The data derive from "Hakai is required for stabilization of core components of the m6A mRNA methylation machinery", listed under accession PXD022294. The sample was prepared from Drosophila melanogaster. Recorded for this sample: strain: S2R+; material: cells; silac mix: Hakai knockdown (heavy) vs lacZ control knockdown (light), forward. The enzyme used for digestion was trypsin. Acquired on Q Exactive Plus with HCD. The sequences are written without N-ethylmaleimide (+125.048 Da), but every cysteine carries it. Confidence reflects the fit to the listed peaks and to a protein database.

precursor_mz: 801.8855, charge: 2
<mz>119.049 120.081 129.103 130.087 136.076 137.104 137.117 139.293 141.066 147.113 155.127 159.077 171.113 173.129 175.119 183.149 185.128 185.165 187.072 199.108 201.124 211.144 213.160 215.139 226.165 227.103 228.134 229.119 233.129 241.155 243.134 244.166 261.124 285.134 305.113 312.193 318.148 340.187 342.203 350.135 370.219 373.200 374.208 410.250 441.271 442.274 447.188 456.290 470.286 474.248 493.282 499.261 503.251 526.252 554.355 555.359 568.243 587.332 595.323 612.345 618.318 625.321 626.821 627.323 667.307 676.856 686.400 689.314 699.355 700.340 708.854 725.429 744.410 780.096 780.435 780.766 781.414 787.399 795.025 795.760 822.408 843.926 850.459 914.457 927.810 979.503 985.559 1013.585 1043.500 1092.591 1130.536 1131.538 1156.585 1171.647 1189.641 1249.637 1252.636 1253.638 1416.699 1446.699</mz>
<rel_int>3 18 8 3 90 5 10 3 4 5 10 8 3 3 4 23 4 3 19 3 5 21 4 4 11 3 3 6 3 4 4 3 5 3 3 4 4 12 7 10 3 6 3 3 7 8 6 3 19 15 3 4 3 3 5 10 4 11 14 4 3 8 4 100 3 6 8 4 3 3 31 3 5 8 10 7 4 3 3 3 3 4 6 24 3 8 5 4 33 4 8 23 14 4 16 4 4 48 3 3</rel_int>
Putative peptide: GEYPLECVLTM(+15.99)AK(+8.01) (0.99)
Calculated monoisotopic mass: 1601.7561 Da | Mass error: +0.2 ppm | Matched intensity: 67% | Protein match: Pyruvate kinase (Pyk, O62619) | Residues: 371-383
Fragment matches:
  136.076 Imm-Y
  137.117 y1-H2O
  155.127 y1
  159.077 a2
  183.149 internal-PL-CO
  185.165 internal-VL-CO
  187.072 b2
  211.144 internal-PL
  213.160 internal-VL
  215.139 internal-LT
  226.165 y2
  233.129 internal-YP-CO
  243.134 internal-LE
  261.124 internal-YP
  340.187 internal-PLE
  350.135 b3
  373.200 y3
  374.208 internal-YPL
  410.250 y4-CH4SO
  447.188 b4
  474.248 y4
  503.251 internal-EYPL
  568.243 internal-PLEC
  587.332 y5
  595.323 y10-CH4SO(2+)
  618.318 y10-H2O(2+)
  627.323 y10(2+)
  676.856 y11-CH4SO(2+)
  686.400 y6
  689.314 b6
  700.340 y11-NH3(2+)
  708.854 y11(2+)
  850.459 y7-CH4SO
  914.457 y7
  979.503 y8-CH4SO
  1043.500 y8
  1092.591 y9-CH4SO
  1156.585 y9
  1189.641 y10-CH4SO
  1253.638 y10
  1416.699 y11